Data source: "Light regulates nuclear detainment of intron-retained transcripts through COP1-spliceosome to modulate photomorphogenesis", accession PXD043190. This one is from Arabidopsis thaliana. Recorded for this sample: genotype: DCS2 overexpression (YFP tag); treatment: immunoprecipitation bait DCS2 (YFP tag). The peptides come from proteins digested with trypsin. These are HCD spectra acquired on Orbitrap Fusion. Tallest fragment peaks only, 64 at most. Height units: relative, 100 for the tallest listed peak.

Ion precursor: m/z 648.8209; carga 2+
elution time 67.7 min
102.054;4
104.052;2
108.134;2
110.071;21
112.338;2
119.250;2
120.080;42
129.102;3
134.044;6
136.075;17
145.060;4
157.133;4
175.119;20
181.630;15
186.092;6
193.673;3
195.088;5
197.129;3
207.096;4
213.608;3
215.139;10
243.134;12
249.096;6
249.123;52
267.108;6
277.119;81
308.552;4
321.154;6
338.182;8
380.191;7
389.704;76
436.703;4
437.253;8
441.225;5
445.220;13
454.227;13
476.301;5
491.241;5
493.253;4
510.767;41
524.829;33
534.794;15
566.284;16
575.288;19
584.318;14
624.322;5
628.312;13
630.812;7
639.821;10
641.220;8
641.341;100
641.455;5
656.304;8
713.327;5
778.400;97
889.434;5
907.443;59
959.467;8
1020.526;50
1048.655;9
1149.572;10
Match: FELEHGFVYR 99%
Molecular formula: C62H85N15O16
Calculated monoisotopic mass: 1295.6299 Da
Intensity explained: 83%
Cleavages seen: 9 of 9
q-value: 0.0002
Precursor neutral mass: 1295.627 Da
Cleavage: one end was not made by the enzyme
Residues the ladder does not order: none
Fragment assignments: y(5) = 641.34 | y(6) = 778.40 | b(2) = 277.12 | y(6) 2+ = 389.70 | y(7) = 907.44 | a(2) = 249.12 | y(8) = 1020.53 | F immonium = 120.08 | y(8) 2+ = 510.77 | H immonium = 110.07 | y(1) = 175.12 | y(9) 2+ = 575.29 | Y immonium = 136.08 | y(9)-H2O 2+ = 566.28 | y(4) = 584.32 | y(7) 2+ = 454.23 | a(5) = 628.31 | y(7)-H2O 2+ = 445.22 | internal EL = 243.13 | p-H2O 2+ = 639.82 | internal EL-CO = 215.14 | y(9) = 1149.57 | b(8) = 959.47 | y(3) = 437.25 | b(5) = 656.30 | y(2) = 338.18 | internal LEH = 380.19 | y(2)-NH3 = 321.15 | internal EH = 267.11 | y(7)-H2O = 889.43 | internal HG = 195.09 | internal HGFV = 441.23 | b(6) = 713.33 | E immonium = 102.05